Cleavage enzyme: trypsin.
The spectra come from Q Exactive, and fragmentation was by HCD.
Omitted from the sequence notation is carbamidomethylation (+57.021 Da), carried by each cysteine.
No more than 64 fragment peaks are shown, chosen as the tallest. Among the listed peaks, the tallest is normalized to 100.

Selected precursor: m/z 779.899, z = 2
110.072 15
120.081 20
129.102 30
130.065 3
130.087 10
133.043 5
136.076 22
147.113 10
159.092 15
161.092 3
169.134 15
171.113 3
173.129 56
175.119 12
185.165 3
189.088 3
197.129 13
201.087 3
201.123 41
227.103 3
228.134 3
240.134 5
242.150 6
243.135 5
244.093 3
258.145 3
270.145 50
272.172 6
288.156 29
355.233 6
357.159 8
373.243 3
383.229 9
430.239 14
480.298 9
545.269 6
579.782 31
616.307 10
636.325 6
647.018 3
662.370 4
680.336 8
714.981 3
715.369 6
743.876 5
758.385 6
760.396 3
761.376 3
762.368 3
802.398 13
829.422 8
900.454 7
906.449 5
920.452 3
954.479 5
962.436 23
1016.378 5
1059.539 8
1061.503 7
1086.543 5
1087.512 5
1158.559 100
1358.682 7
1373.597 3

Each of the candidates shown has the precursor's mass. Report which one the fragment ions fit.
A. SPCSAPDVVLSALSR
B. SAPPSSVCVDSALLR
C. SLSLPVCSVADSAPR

Option C, SLSLPVCSVADSAPR.

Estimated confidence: 0.99
Peak annotations: 133.043 = imm(C(cam)), 169.134 = PV-CO internal, 171.113 = VA internal, 173.129 = a2, 175.119 = y1, 197.129 = PV internal, 201.123 = b2, 240.134 = SVA-H2O internal, 258.145 = SVA internal, 270.145 = b3-H2O, 272.172 = y2, 288.156 = b3, 357.159 = PVC internal, 383.229 = b4-H2O, 430.239 = y4, 545.269 = y5, 579.782 = y11++, 616.307 = y6, 636.325 = y12++, 715.369 = y7, 802.398 = y8, 962.436 = y9, 1061.503 = y10, 1158.559 = y11, 1358.682 = y13